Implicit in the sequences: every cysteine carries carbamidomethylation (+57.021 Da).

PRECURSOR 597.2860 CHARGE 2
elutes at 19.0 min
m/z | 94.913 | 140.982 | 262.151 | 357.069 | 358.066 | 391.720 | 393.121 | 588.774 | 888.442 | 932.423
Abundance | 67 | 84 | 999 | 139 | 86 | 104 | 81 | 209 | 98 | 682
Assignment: RVEGNNFDSR, probability 60%; other, probability 40%
Labelled peaks:
* 262.15 = y2
* 932.42 = b8
* 588.77 = parent-NH3^2+

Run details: The sample material stems from Bacillus atrophaeus ATCC 9372. Spore proteins briefly migrated on SDS-PAGE, excised as a single band, trypsin digested, and analysed by LC-MS/MS on a Q Exactive HF. Recorded for this sample: strain: ATCC 9372; material: spores; extract: SDS-PAGE single band, trypsin digest. Proteins were digested with trypsin. Instrument = Q Exactive HF.